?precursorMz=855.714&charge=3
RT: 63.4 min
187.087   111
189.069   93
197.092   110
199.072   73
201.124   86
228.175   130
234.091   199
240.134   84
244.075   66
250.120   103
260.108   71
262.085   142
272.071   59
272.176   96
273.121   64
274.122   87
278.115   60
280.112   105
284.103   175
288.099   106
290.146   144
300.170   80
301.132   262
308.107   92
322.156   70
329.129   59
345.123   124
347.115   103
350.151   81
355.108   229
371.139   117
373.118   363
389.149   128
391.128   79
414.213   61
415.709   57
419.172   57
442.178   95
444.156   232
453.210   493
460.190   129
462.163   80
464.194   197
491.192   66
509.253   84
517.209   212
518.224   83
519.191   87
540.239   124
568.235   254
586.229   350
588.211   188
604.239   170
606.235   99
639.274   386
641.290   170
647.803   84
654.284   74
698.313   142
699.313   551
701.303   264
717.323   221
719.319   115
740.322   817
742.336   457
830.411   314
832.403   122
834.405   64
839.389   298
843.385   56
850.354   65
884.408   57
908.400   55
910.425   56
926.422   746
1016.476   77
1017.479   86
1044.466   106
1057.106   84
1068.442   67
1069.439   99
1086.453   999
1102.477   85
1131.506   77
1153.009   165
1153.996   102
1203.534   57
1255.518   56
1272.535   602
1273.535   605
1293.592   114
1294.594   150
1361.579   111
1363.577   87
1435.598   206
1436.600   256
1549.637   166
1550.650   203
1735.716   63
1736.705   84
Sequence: [Delta:H(2)C(2)]-C[Carbamidomethyl]TTAGSLLWNYWC[Carbamidomethyl]SVTADYDR [45%]
Neutral mass: 2564.120 Da
Fragment assignments: 201.124 (int SL); 250.120 (int NY-CO); 260.108 (a(2)); 272.176 (int LW-CO); 273.121 (y(2)-NH3); 278.115 (int NY); 288.099 (b(2)); 290.146 (y(2)); 300.170 (int LW); 301.132 (int WN); 322.156 (int YW-CO); 347.115 (int WC[Carbamidomethyl]); 350.151 (int YW); 371.139 (b(3)-H2O); 389.149 (b(3)); 414.213 (int LWN); 442.178 (b(4)-H2O); 453.210 (y(3)); 460.190 (b(4)); 464.194 (int WNY); 517.209 (b(5)); 568.235 (y(4)); 586.229 (b(6)-H2O); 604.239 (b(6)); 639.274 (y(5)); 699.313 (b(7)-H2O); 717.323 (b(7)); 740.322 (y(6)); 830.411 (b(8)); 839.389 (y(7)); 926.422 (y(8)); 1044.466 (y(17)-H2O 2+); 1068.442 (y(9)-H2O); 1086.453 (y(9)); 1272.535 (y(10)); 1273.535 (y(10) iso1); 1293.592 (b(11)); 1294.594 (b(11) iso1); 1435.598 (y(11)); 1436.600 (y(11) iso1); 1549.637 (y(12)); 1550.650 (y(12) iso1); 1735.716 (y(13)); 1736.705 (y(13) iso1)

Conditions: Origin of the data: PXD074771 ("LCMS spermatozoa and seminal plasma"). Organism: Equus caballus. Recorded for this sample: material: seminal plasma. Digest: trypsin. Recorded with HCD fragmentation (instrument: Q Exactive HF).